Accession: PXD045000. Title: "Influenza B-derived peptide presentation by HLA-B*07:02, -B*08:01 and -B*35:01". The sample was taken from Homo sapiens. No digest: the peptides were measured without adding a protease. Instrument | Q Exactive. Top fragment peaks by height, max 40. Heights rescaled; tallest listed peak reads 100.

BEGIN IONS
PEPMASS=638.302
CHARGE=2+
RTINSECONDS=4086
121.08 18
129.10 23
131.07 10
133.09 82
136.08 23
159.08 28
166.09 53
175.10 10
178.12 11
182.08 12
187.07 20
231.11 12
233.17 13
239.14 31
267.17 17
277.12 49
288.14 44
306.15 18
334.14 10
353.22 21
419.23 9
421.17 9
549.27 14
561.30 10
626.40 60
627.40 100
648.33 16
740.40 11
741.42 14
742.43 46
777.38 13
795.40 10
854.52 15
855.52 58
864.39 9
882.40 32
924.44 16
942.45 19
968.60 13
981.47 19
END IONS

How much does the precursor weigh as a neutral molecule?
1274.589 Da, found by subtracting 1.00728 from the m/z and multiplying the difference by 2.

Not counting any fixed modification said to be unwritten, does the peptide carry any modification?
None to report.

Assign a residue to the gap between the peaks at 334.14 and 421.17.
The spacing of 87.03 matches serine (S), whose residue mass is 87.03.

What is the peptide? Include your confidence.
DAFSDAKFVEF
Probability: 99%
Alternative assignments: none close

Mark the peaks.
a2	159.08
y1	166.09
b2	187.07
y2-18	277.12
a3	306.15
b3	334.14
b4	421.17
y6	740.40
b8-18	864.39
b8	882.40
y8-18	924.44
y8	942.45
b9	981.47

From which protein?
Period circadian protein homolog 2 (PER2, O15055), residues 220 to 230.

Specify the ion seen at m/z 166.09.
Ion: y1. m/z: 166.09. Corresponds to the last residue (F), charge 1+.